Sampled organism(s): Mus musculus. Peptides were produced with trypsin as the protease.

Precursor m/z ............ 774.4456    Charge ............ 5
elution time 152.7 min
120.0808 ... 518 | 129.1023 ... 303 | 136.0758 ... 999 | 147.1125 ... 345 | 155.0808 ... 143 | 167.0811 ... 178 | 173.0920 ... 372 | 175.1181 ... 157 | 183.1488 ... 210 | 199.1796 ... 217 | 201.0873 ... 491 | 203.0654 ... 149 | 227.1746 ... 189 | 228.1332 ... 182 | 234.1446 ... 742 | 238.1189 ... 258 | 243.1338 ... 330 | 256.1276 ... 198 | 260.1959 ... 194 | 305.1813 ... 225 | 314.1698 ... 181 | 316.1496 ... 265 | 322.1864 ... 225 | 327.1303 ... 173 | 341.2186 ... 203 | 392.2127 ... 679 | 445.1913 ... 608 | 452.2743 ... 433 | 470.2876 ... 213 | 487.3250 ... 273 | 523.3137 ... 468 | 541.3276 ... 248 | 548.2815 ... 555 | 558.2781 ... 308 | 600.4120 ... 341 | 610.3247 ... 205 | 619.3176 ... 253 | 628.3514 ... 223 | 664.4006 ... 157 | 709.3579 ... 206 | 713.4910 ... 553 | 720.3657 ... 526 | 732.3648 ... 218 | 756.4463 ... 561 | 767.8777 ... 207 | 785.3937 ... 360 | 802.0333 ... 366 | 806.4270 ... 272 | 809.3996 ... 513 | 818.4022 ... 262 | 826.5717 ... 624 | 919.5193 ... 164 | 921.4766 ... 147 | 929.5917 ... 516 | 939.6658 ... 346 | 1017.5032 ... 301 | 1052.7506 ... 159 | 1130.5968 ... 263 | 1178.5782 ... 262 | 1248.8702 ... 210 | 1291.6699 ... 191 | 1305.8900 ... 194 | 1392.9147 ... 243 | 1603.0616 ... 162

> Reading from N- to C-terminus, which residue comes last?
Lysine, symbol K.

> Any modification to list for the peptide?
No reportable modification.

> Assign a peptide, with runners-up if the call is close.
  AELIEHPMSIGLGDATLYVPSAPLSGPVLILILNILK [0.99]

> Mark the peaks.
imm(Y) = 136.0758, y7 = 826.5717, y6 = 713.4910, y18++ = 929.5917, b16-H2O++ = 809.3996, b2 = 201.0873, a2 = 173.0920, y15++ = 802.0333, y8 = 939.6658, y1 = 147.1125, y5 = 600.4120, int. EL = 243.1338, y1-H2O = 129.1023, y4 = 487.3250, b16++ = 818.4022, b11 = 1178.5782, int. PSA-H2O = 238.1189, y13 = 1392.9147, b14++ = 732.3648, int. LI-CO = 199.1796, y11 = 1248.8702, b15++ = 767.8777, int. ILN = 341.2186, int. PSA = 256.1276, y2 = 260.1959, y12 = 1305.8900, b12 = 1291.6699, int. LI = 227.1746, int. LN = 228.1332, b3 = 314.1698, y15 = 1603.0616, y9 = 1052.7506, int. GP = 155.0808

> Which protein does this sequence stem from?
Glutathione hydrolase 1 proenzyme (Ggt1, Q60928), residues 257 to 293.

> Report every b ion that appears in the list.
b2, b3, b11, b12, b14, b15 and b16.